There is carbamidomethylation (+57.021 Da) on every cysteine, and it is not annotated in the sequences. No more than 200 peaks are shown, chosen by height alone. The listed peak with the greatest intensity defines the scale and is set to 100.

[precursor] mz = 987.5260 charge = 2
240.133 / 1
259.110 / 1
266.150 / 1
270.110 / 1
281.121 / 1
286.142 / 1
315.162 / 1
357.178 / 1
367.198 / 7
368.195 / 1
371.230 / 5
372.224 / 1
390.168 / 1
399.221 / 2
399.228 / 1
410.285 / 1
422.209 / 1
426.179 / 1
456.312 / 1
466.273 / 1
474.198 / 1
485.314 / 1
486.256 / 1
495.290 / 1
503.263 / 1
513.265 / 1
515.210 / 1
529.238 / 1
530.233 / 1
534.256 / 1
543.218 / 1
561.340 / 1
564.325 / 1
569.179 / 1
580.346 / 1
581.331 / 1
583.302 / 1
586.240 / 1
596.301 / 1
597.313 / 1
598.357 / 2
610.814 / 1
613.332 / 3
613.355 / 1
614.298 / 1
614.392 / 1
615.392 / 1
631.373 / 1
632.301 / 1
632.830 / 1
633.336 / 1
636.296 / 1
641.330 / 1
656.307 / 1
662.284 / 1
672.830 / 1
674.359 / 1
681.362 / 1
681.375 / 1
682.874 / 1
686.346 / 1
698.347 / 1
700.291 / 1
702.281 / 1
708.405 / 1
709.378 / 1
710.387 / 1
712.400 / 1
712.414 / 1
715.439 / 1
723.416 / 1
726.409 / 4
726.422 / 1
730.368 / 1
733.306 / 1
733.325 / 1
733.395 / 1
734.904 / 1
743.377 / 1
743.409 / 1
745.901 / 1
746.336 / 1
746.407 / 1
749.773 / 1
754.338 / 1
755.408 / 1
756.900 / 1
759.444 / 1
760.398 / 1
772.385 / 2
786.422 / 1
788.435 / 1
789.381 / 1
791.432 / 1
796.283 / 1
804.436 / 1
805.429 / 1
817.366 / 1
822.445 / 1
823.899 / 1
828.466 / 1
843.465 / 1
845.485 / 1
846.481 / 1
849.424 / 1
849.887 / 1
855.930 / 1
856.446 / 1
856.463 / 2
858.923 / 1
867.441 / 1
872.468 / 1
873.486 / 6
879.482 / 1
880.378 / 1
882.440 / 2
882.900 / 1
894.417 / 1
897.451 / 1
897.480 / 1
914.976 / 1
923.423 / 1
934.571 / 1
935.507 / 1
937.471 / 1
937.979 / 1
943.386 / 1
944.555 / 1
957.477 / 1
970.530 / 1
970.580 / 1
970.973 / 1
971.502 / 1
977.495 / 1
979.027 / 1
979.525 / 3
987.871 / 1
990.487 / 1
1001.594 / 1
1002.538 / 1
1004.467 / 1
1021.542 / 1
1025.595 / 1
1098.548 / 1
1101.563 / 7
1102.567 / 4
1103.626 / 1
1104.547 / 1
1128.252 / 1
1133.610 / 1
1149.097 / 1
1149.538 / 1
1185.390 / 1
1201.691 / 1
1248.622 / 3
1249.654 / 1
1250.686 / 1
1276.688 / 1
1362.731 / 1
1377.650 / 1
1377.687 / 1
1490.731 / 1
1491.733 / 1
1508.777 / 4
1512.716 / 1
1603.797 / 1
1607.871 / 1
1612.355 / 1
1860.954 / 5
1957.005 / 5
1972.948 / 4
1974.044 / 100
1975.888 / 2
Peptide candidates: {"IKELNQFPYEVFVYGK": "99%"}
Mods: none | Monoisotopic mass: 1973.0299 Da | Backbone bonds with an ion: 12 of 15 | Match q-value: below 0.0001 | Measured neutral mass: 1973.037 Da | Order not shown by the fragments: K2-E3, Y14-K16
What each peak is: ELN internal 357.18; y3 367.20; b3 371.23; PYE internal 390.17; y4 466.27; LNQF internal 503.26; b5-H2O 580.35; b5-NH3 581.33; y5-NH3 596.30; b5 598.36; y5 613.33; b11++ 681.36; b6-H2O 708.41; b6-NH3 709.38; b6-NH3 iso1 710.39; y6 712.40; b6 726.41; b12-H2O++ 745.90; b12-H2O++ iso1 746.41; b13++ 804.44; a7 845.49; b7-NH3 856.46; b7 873.49; b8 970.53; parent-NH3++ 979.03; y9 1101.56; y9 iso1 1102.57; b9 1133.61; y10 1248.62; y12 1490.73; y12 iso1 1491.73; b12 1508.78; y13 1603.80; b13 1607.87; y15 1860.95; parent 1974.04

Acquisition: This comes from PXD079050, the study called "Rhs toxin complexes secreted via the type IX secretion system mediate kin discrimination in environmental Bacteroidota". Taxonomy: Chryseobacterium nematophagum. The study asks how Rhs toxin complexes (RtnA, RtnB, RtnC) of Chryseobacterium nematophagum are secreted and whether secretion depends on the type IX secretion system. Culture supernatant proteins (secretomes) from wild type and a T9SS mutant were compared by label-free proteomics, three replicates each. Sample details: material: culture supernatant (secreted proteins); time: overnight culture; extract: TCA precipitation. Enzymatic digestion was performed using trypsin. Data were collected on timsTOF HT.